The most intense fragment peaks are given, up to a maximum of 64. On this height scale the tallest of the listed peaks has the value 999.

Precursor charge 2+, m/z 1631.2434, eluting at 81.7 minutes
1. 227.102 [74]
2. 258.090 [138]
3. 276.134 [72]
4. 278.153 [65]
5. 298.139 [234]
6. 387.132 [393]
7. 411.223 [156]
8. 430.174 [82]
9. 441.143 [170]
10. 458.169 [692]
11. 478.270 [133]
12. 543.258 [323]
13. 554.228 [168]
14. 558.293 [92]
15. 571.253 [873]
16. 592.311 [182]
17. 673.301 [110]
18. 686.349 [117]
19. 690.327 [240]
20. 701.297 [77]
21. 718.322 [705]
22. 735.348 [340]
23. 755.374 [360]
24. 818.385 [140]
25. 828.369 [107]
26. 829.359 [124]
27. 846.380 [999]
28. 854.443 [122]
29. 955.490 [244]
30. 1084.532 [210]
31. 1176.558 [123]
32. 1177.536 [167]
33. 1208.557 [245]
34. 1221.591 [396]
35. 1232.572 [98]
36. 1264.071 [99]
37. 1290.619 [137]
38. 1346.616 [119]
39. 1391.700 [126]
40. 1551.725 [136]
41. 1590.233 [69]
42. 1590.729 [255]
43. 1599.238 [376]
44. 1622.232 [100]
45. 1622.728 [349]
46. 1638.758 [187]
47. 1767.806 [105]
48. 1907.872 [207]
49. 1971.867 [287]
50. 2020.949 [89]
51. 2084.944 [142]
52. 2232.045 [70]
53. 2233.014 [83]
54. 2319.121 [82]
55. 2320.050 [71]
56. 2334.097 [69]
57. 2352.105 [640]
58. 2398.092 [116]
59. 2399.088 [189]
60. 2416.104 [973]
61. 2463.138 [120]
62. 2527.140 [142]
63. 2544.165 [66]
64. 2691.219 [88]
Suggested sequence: C(cam)PEALFQPSFLGM(ox)ESC(cam)GIHETVYNSIMK
Confidence: 99%
Modified residues: carbamidomethylation on C1, oxidation on M13 and carbamidomethylation on C16; Molecular formula: C142H217N35O45S4; Precursor mass error: +2.2 ppm; Matched intensity: 87%; Bonds covered: 20 of 27; Precursor neutral mass: 3260.472 Da; Residues whose order the peaks leave open: C1-P2, P8-F10, G12-M13, G17-I18, S25-I26, M27-K28
Peak assignments: 846.380: b7, 2416.104: y21, 571.253: b5, 718.322: b6, 458.169: b4, 2352.105: y21-CH4SO, 1221.591: y10, 387.132: b3, 1599.238: prec-CH4SO++, 755.374: y6, 1622.728: prec-NH3++, 543.258: a5, 1971.867: y17, 1208.557: y21++, 955.490: y8, 690.327: a6, 298.139: PEA internal, 1084.532: y9, 1907.872: y17-CH4SO, 2399.088: y21-NH3, 1638.758: y14, 592.311: y5, 1177.536: b10, 411.223: PEAL internal, 2527.140: y22-NH3, 2084.944: y18, 818.385: a7, 258.090: b2, 1290.619: b11, 1551.725: y13, 478.270: y4, 1391.700: y12, 829.359: b7-NH3, 1176.558: y21-CH4SO++, 854.443: y7, 686.349: PEALFQ internal, 2398.092: y21-H2O, 828.369: b7-H2O, 1767.806: y15, 1622.232: prec-H2O++, 1264.071: y22-NH3++, 558.293: PEALF internal, 2020.949: y18-CH4SO, 2691.219: y23, 430.174: a4, 227.102: PE internal, 276.134: FQ internal, 2544.165: y22, 278.153: y2

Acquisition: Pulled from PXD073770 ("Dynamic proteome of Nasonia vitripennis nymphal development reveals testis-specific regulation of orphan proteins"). The sample derives from Nasonia vitripennis. Protein digestion was performed with trypsin. The mass spectrometer used for acquisition was Q Exactive HF.